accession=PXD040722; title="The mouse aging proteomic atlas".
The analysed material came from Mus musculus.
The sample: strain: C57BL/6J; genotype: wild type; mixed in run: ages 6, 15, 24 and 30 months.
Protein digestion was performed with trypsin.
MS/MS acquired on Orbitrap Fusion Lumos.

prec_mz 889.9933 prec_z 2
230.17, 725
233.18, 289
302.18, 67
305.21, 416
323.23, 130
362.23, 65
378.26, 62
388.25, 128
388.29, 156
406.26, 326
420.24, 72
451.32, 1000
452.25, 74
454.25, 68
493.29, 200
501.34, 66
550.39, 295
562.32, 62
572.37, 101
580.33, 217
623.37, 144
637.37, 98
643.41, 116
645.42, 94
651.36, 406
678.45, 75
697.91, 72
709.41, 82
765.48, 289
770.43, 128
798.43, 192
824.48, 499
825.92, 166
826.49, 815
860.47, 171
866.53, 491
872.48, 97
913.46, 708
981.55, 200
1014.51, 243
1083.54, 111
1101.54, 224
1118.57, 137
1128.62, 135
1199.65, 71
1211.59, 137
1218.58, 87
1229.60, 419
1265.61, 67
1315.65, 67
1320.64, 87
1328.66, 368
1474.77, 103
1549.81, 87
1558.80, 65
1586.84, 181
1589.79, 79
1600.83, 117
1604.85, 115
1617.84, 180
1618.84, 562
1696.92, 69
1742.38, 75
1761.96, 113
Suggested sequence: (tmtpro)-TSSAFDTSQVK(tmtpro)
Confidence: near certain
Monoisotopic mass: 1777.9707 Da
Precursor error: +0.7 ppm
Bonds covered: 10 of 10
Observed mass: 1777.972 Da
Peptide ends: one end was not made by the enzyme
Residues the ladder does not order: none
Marked peaks:
230.17, 725 unknown
233.18, 289 unknown
302.18, 67 unknown
305.21, 416 tag ion
323.23, 130 unknown
362.23, 65 unknown
378.26, 62 a1
388.25, 128 unknown
388.29, 156 unknown
406.26, 326 b1
420.24, 72 unknown
451.32, 1000 y1
452.25, 74 unknown
454.25, 68 unknown
493.29, 200 b2
501.34, 66 unknown
550.39, 295 y2
562.32, 62 b3-H2O
572.37, 101 unknown
580.33, 217 b3
623.37, 144 a4
637.37, 98 unknown
643.41, 116 unknown
645.42, 94 unknown
651.36, 406 b4
678.45, 75 y3
697.91, 72 unknown
709.41, 82 unknown
765.48, 289 y4
770.43, 128 a5
798.43, 192 b5
824.48, 499 unknown
825.92, 166 unknown
826.49, 815 unknown
860.47, 171 unknown
866.53, 491 y5
872.48, 97 unknown
913.46, 708 b6
981.55, 200 y6
1014.51, 243 b7
1083.54, 111 unknown
1101.54, 224 b8
1118.57, 137 unknown
1128.62, 135 y7
1199.65, 71 y8
1211.59, 137 b9-H2O
1218.58, 87 unknown
1229.60, 419 b9
1265.61, 67 unknown
1315.65, 67 unknown
1320.64, 87 unknown
1328.66, 368 b10
1474.77, 103 unknown
1549.81, 87 unknown
1558.80, 65 unknown
1586.84, 181 unknown
1589.79, 79 unknown
1600.83, 117 unknown
1604.85, 115 unknown
1617.84, 180 unknown
1618.84, 562 unknown
1696.92, 69 unknown
1742.38, 75 unknown
1761.96, 113 unknown